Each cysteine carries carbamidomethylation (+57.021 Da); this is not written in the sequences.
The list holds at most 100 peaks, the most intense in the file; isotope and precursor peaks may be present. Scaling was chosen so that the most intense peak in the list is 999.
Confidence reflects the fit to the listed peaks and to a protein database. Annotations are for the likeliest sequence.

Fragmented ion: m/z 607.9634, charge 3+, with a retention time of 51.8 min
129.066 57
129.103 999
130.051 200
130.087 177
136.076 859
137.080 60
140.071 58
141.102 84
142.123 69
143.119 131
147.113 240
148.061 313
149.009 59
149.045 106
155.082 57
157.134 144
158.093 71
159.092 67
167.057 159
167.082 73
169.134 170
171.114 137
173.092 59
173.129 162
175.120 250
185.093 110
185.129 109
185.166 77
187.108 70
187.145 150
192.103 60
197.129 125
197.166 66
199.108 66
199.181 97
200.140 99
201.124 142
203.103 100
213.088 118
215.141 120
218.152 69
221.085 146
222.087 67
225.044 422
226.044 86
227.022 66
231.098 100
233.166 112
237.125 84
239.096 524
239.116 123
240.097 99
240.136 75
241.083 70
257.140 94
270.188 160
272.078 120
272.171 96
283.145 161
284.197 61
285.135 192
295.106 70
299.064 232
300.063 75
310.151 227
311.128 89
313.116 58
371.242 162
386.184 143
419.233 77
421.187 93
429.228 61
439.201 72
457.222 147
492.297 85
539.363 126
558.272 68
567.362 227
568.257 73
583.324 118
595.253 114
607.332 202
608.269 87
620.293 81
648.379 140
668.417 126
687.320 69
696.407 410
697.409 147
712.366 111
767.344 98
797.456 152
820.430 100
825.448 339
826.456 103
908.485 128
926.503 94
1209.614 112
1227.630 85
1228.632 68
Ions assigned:
y_1-H2O 130.051
Y immonium 136.076
Y immonium isotope 137.080
y_1 148.061
a_2 187.145
b_2-H2O 197.129
b_2 215.141
int ATH 310.151
y_2 311.128
b_3 371.242
int THF 386.184
int ATHF 457.222
b_5 567.362
y_4 595.253
a_6 668.417
b_6 696.407
b_6 isotope 697.409
y_6 767.344
a_7 797.456
b_7 825.448
b_7 isotope 826.456
b_8-H2O 908.485
b_8 926.503
b_11-H2O 1209.614
b_11 1227.630
b_11 isotope 1228.632
First choice: LTRPVEETEATHFYE (0.99)
Modified residues: none
Chemical formula: C81H120N20O28
Calculated mass: 1820.8581 Da
Precursor error: +5.6 ppm
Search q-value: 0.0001
Observed mass: 1820.868 Da
Residues whose order the peaks leave open: L1-T2, P4-V5, A10-T11, H12-F13

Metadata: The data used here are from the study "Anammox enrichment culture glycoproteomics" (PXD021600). Species in the dataset: Candidatus Kuenenia stuttgartensis and Candidatus Brocadia sapporoensis. Sample conditions: material: enrichment culture biomass. Enzyme: trypsin. Which instrument and fragmentation? Q Exactive and HCD.